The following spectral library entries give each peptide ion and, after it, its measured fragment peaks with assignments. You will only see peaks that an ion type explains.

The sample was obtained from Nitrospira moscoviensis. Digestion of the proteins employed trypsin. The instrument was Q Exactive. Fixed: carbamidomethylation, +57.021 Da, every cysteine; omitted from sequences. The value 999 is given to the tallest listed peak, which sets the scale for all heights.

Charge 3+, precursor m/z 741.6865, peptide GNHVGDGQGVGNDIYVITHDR
172.07 114 = b2, 175.12 484 = y1, 230.08 101 = internal ND
235.14 121 = internal YV-28, 263.14 71 = internal YV, 287.10 207 = internal GND
290.14 107 = y2, 291.12 237 = b3-18, 292.10 90 = b3-17
309.13 488 = b3, 380.20 96 = a4, 408.20 184 = b4
410.18 95 = y3-17, 411.68 68 = b9(2+), 427.20 199 = y3
447.21 86 = b5-18, 465.22 84 = b5, 511.23 105 = y4-17
528.25 586 = y4, 580.25 85 = b6, 604.26 97 = b13(2+)
641.33 731 = y5, 765.32 170 = b8, 805.32 85 = b9-17
822.34 259 = b9, 903.46 999 = y7, 921.41 212 = b10
1016.54 176 = y8, 1131.58 96 = y9, 1207.51 164 = b13
1302.65 250 = y11
Confidence: 90%
Other contenders: GNHVGDGQGVGDNIYVITHDR - 10%